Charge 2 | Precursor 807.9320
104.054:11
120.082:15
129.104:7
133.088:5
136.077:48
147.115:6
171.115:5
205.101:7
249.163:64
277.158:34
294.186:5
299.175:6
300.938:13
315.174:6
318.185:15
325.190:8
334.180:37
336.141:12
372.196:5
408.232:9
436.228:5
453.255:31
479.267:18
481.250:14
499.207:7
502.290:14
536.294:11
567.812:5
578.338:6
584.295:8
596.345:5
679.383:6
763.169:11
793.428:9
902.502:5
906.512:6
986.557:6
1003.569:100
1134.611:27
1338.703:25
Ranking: {"YLGFMPLNTVANFK": 0.99}
PTMs: none
Measured neutral mass: 1613.849 Da
Peak identities:
m/z 104.05: Imm-M
m/z 120.08: Imm-F
m/z 129.10: y1-H2O
m/z 136.08: Imm-Y
m/z 147.12: y1
m/z 171.12: LG internal
m/z 205.10: GF internal
m/z 249.16: a2
m/z 277.16: b2
m/z 294.19: y2
m/z 318.19: LGF internal
m/z 325.19: PLN internal
m/z 334.18: b3
m/z 336.14: GFM internal
m/z 408.23: y3
m/z 453.26: a4
m/z 479.27: y4
m/z 481.25: b4
m/z 502.29: y9 2+
m/z 567.81: y10 2+
m/z 578.34: y5
m/z 596.35: PLNTVA internal
m/z 679.38: y6
m/z 793.43: y7
m/z 906.51: y8
m/z 1003.57: y9
m/z 1134.61: y10
m/z 1338.70: y12

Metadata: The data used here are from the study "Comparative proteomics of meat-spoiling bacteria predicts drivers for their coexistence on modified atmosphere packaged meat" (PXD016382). Sample conditions: material: bacterial cells; medium: meat simulation medium; time: exponential growth phase. Proteolysis: trypsin. The instrument was Q Exactive HF-X, and the fragmentation method was HCD.